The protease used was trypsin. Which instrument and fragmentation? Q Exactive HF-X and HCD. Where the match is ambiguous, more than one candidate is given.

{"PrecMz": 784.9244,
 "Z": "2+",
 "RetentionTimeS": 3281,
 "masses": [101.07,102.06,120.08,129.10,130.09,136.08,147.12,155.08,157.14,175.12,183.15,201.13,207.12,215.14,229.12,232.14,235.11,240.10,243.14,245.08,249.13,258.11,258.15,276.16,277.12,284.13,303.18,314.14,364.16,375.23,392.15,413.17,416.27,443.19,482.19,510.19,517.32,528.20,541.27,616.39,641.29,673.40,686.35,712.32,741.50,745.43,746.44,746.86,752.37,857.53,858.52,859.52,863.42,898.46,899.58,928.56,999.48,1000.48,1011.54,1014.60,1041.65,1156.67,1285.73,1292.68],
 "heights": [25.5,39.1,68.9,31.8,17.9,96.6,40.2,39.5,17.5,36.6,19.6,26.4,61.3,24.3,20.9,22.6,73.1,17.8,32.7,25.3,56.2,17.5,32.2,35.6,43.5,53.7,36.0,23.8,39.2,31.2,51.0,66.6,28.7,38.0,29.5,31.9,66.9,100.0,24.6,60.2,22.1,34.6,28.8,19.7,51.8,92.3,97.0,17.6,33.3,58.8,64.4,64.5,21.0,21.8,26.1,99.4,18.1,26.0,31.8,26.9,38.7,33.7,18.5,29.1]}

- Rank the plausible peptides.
  PGEEDIAAINALVEK
Estimated probability: 99%
Other contenders: nothing close

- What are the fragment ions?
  {"immonium E": 102.06, "y1-H2O": 129.10, "y1-NH3": 130.09, "y1": 147.12, "b2": 155.08, "y2-H2O": 258.15, "y2": 276.16, "b3": 284.13, "y3": 375.23, "b4": 413.17, "b5-H2O": 510.19, "b5": 528.20, "b6": 641.29, "y6": 673.40, "b7": 712.32, "y8": 857.53, "y9": 928.56, "y10": 1041.65, "y11": 1156.67, "y12": 1285.73}

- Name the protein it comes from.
  Flavodoxin (ykuP, A0A1D2K8N1, Brochothrix thermosphacta), residues 127 to 141.

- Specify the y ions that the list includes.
  y1, y2, y3, y6, y8, y9, y10, y11 and y12.

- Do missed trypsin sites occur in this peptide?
  The peptide contains none.

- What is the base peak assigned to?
  The peak at m/z 528.20 comes from b5, that is, the first 5 residues (PGEED), charge 1+.